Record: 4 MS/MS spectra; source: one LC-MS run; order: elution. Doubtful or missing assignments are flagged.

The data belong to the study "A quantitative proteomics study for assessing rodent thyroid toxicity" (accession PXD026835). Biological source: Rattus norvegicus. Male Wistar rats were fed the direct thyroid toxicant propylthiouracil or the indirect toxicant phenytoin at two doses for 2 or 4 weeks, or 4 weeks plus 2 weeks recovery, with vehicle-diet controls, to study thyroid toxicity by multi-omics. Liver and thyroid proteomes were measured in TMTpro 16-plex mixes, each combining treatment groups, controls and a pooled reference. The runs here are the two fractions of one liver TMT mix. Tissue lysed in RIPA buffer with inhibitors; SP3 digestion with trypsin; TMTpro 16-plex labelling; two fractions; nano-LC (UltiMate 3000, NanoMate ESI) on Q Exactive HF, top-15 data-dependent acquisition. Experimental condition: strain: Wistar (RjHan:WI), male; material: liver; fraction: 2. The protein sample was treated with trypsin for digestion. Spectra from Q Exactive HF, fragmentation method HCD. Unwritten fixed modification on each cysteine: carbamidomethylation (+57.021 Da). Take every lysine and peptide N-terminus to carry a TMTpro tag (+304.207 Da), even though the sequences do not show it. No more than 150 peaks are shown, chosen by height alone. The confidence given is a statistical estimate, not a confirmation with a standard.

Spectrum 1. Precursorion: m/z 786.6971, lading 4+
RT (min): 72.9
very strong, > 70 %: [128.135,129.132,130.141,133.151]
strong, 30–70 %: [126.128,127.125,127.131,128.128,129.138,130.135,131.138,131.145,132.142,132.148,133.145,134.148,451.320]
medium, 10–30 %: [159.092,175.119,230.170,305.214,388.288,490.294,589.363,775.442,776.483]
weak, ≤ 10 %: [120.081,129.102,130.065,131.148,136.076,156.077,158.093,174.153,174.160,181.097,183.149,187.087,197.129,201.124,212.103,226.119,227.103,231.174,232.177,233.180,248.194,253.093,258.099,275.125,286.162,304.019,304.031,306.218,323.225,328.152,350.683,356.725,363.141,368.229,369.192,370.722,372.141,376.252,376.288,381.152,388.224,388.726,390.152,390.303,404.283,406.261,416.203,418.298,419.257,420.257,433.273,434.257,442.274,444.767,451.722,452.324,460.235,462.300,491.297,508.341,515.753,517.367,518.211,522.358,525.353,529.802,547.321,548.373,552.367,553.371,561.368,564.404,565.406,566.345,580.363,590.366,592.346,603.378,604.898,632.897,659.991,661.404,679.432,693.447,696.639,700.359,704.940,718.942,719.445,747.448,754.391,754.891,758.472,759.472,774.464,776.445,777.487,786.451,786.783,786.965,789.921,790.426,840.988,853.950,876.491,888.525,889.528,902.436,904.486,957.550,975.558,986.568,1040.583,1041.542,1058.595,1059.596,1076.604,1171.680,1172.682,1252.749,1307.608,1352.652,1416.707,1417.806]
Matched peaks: y1 +K 451.320, y2 +D 566.345, y3 +L 679.432, y4 +P 776.483, y5++ +K 604.898, y7++ +PM 718.942, b1 +N 419.257, b2 +A 490.294, b3 +V 589.363, b4 +W 775.442, b5 +L 888.525, b6 +S 975.558, b7 +T 1076.604, b11++ 789.921, b12++ +Q 853.950, y4-H2O 758.472, y8-NH3++ 774.464, b6-H2O 957.550, b7-H2O 1058.595, b8-H2O 1171.680, a2 462.300, a3 561.368, a4 747.448, precursor++++ 786.451, int(HDQ) 381.152, int(HHD) 390.152, int(HHDQ) 518.211, int(PMK) 661.404, int(PMKPLD) 986.568, W immonium 159.092, tag ion 305.214, tag reporter 126.128, tag reporter 127.125, tag reporter 127.131, tag reporter 128.128, tag reporter 128.135, tag reporter 129.132, tag reporter 129.138, tag reporter 130.135, tag reporter 130.141, tag reporter 131.138, tag reporter 131.145, tag reporter 131.148, tag reporter 132.142, tag reporter 132.148, tag reporter 133.145, tag reporter 133.151, tag reporter 134.148, tag ion iso1 306.218, b1 iso1 420.257, y1 iso1 452.324, b2 iso1 491.297, b3 iso1 590.366, y7++ iso1 719.445, y4-H2O iso1 759.472, b4 iso1 776.445, y4 iso1 777.487, b11++ iso1 790.426, b5 iso1 889.528, b7-H2O iso1 1059.596, b8-H2O iso1 1172.682
Possible peptides:
1. NAVWLSTIHHDQPMKPLDK selected as M+1 [0.99]
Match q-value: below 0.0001

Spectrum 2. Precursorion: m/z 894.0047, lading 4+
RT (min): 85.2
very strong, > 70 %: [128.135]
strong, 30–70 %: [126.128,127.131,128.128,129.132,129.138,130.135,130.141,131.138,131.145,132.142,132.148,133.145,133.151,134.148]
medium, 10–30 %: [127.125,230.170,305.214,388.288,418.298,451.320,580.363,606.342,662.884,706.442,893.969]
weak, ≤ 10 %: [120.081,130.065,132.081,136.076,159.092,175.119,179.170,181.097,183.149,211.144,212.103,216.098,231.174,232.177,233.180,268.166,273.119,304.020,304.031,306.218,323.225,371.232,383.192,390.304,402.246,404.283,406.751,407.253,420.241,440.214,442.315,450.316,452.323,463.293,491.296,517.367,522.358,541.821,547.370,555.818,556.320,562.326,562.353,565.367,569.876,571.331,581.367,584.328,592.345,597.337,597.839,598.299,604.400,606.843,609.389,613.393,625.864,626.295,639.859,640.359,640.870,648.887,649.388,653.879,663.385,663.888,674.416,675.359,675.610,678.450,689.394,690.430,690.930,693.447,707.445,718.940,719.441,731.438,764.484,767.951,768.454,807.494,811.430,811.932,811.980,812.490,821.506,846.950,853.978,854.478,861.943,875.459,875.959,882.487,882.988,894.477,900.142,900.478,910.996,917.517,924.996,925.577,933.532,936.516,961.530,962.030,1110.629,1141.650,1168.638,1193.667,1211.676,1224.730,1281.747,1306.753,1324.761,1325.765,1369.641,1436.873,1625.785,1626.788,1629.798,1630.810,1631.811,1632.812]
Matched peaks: y1 +K 451.320, y2 +A 522.358, y3 +S 609.389, y4 +P 706.442, y5++ +K 569.876, y6++ +S 613.393, y8++ +PG 690.430, y9 +G 1436.873, y9++ 718.940, y10++ +W 811.980, y12++ +GW 933.532, b1 +D 420.241, b3++ +KE 491.296, b4 +E 1110.629, b4++ 555.818, b5 +T 1211.676, b5++ 606.342, b6 +L 1324.761, b6++ 662.884, b8++ +PL 767.951, b10++ +GD 853.978, b11++ +G 882.487, b5-H2O 1193.667, b5-H2O++ 597.337, b6-H2O 1306.753, b6-H2O++ 653.879, int(GPG) 212.103, int(PLG) 268.166, int(PLGD) 383.192, int(PLGDG) 440.214, int(PLGDGW) 626.295, int(PGSK) 674.416, W immonium 159.092, tag ion 305.214, tag reporter 126.128, tag reporter 127.125, tag reporter 127.131, tag reporter 128.128, tag reporter 128.135, tag reporter 129.132, tag reporter 129.138, tag reporter 130.135, tag reporter 130.141, tag reporter 131.138, tag reporter 131.145, tag reporter 132.142, tag reporter 132.148, tag reporter 133.145, tag reporter 133.151, tag reporter 134.148, tag ion iso1 306.218, y1 iso1 452.323, b4++ iso1 556.320, b5-H2O++ iso1 597.839, b5++ iso1 606.843, b6++ iso1 663.385, b6++ iso2 663.888, y8++ iso1 690.930, y4 iso1 707.445, y9++ iso1 719.441, b8++ iso1 768.454, b10++ iso1 854.478, b11++ iso1 882.988, b6 iso1 1325.765
Possible peptides:
1. DKEETLPLGDGWWGPGSKPSAK selected as M+1 [0.99]
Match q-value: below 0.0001

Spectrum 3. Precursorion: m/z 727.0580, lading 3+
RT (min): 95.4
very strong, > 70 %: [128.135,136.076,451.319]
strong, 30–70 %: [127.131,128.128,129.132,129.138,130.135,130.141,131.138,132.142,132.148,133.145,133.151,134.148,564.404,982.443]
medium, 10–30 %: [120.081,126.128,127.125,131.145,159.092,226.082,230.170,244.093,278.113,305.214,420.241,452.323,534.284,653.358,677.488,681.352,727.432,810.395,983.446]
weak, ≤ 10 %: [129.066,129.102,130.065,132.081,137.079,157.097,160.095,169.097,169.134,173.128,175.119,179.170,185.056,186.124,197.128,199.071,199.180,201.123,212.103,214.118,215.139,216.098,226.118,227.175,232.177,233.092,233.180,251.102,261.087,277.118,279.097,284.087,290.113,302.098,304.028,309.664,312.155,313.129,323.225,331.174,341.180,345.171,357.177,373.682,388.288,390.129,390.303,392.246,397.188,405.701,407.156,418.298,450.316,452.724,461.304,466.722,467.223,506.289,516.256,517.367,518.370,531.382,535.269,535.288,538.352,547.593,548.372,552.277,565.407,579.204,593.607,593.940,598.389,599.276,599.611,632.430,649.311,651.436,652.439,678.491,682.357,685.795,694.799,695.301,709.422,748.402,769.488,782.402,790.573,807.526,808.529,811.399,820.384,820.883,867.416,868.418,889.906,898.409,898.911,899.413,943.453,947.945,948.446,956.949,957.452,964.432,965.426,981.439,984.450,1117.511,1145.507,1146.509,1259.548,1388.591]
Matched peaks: y1 +K 451.319, y2 +L 564.404, y3 +L 677.488, y4 +L 790.573, b1 +D 420.241, b2 +N 534.284, b3 +F 681.352, b4 +E 810.395, b5 +G 867.416, b6 +D 982.443, b7 +Y 1145.507, b8 +N 1259.548, b9 +E 1388.591, b6-H2O 964.432, a1 392.246, a2 506.289, a3 653.358, a4 782.402, a7 1117.511, int(LL-CO) 199.180, int(NE-CO) 216.098, int(NE-H2O) 226.082, int(LL) 227.175, int(NE) 244.093, int(DY-CO) 251.102, int(FE) 277.118, int(YN) 278.113, int(DY) 279.097, int(EGD-H2O) 284.087, int(EGD) 302.098, int(NEL) 357.177, int(YNE) 407.156, F immonium 120.081, Y immonium 136.076, tag ion 305.214, tag reporter 126.128, tag reporter 127.125, tag reporter 127.131, tag reporter 128.128, tag reporter 128.135, tag reporter 129.132, tag reporter 129.138, tag reporter 130.135, tag reporter 130.141, tag reporter 131.138, tag reporter 131.145, tag reporter 132.142, tag reporter 132.148, tag reporter 133.145, tag reporter 133.151, tag reporter 134.148, Y immonium iso1 137.079, y1 iso1 452.323, b2 iso1 535.288, y2 iso1 565.407, y3 iso1 678.491, b3 iso1 682.357, b4 iso1 811.399, b5 iso1 868.418, b6 iso1 983.446, b6 iso2 984.450, b7 iso1 1146.509
Possible peptides:
1. DNFEGDYNELLLK selected as M+1 [0.99]
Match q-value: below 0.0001

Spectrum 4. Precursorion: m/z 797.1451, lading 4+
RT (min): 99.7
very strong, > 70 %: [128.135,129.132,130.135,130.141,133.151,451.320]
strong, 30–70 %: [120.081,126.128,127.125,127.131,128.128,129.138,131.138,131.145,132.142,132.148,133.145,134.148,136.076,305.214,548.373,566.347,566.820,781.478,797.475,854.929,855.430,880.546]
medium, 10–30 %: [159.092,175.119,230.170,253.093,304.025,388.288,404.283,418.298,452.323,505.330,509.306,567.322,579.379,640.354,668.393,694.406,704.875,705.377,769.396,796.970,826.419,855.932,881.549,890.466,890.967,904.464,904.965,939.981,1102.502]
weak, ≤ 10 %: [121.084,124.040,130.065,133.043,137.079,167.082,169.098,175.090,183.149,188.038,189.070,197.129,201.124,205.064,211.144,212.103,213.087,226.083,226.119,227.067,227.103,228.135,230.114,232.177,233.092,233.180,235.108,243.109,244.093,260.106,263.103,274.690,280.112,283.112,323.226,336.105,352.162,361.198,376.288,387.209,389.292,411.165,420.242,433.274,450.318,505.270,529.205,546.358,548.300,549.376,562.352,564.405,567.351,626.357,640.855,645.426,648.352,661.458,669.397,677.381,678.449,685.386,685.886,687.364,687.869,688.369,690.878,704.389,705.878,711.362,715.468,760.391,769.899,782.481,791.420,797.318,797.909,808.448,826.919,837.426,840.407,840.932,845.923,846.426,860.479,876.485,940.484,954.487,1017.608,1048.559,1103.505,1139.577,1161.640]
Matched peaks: y1 +K 451.320, y2 +D 566.347, y3 +Q 694.406, y4 +N 808.448, b1 +V 404.283, b2 +T 505.330, b3 +Y 668.393, b4 +L 781.478, b5 +V 880.546, b6 +H 1017.608, b6++ 509.306, b7++ +D 566.820, b8++ +F 640.354, b9++ +E 704.875, b10++ +E 769.396, b12++ +GG 826.419, b13++ +G 854.929, b14++ +V 904.464, b15++ +A 939.981, y3-NH3 677.381, y4-NH3 791.420, y5-NH3 954.487, b10-H2O++ 760.391, b13-H2O++ 845.923, a1 376.288, int(MG) 189.070, int(GM(ox)) 205.064, int(GVA) 228.135, int(DF-CO) 235.108, int(NQ) 243.109, int(QD) 244.093, int(HD) 253.093, int(AMG) 260.106, int(DF) 263.103, int(MGM(ox)) 336.105, int(VHD) 352.162, int(HDFE) 529.205, F immonium 120.081, Y immonium 136.076, tag ion 305.214, tag reporter 126.128, tag reporter 127.125, tag reporter 127.131, tag reporter 128.128, tag reporter 128.135, tag reporter 129.132, tag reporter 129.138, tag reporter 130.135, tag reporter 130.141, tag reporter 131.138, tag reporter 131.145, tag reporter 132.142, tag reporter 132.148, tag reporter 133.145, tag reporter 133.151, tag reporter 134.148, F immonium iso1 121.084, Y immonium iso1 137.079, y1 iso1 452.323, b7++ iso1 567.322, y2 iso1 567.351, b8++ iso1 640.855, b3 iso1 669.397, b9++ iso1 705.377, b9++ iso2 705.878, b10++ iso1 769.899, b4 iso1 782.481, b12++ iso1 826.919, b13-H2O++ iso1 846.426, b13++ iso1 855.430, b13++ iso2 855.932, b5 iso1 881.549, b14++ iso1 904.965, b15++ iso1 940.484
Possible peptides:
1. VTYLVHDFEEGGGVAMGM(ox)YNQDK selected as M+1 [0.55]
2. VTYLVHDFEEGGGVAM(ox)GMYNQDK selected as M+1 [0.45]
The doubt is over which residue is modified.